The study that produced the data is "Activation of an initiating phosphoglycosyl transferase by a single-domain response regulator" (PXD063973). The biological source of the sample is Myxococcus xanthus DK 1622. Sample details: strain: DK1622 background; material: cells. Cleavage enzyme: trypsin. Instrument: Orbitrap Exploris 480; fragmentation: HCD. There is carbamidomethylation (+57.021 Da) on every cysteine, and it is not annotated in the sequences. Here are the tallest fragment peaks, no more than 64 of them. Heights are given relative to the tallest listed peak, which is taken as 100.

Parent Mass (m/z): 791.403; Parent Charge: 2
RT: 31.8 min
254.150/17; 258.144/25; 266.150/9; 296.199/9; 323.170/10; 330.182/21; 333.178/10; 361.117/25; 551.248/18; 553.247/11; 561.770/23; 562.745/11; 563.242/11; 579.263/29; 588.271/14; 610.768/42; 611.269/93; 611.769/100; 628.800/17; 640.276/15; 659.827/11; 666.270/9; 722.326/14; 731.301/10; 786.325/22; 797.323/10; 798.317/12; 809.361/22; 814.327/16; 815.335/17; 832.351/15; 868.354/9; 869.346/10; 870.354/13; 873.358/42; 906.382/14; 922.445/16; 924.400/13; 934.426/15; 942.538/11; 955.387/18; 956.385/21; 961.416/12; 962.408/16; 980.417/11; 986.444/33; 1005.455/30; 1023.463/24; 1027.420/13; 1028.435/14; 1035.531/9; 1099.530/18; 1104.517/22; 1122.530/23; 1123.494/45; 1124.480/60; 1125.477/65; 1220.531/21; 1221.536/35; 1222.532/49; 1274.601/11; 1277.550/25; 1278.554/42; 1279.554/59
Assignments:
- b7, 722.326
- b9, 924.400
- b10, 1023.463
- b11, 1122.530
- b3-H2O, 330.182
- b9-H2O, 906.382
- b10-H2O, 1005.455
- b11-H2O, 1104.517
ID: FTVSETGDSVVLTGVA
How sure: 90%
Bond coverage: 4 of 15
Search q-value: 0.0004
Observed mass: 1580.791 Da
Probable second peptide in the scan: ACEAEGLTFIGPPASAMDSMGEK (3+, m/z 790.35): y3 333.178, b3 361.117, y5 551.248, b7 731.301, b8 832.351, y8 868.354, y9 955.387, y12 1220.531, y13 1277.550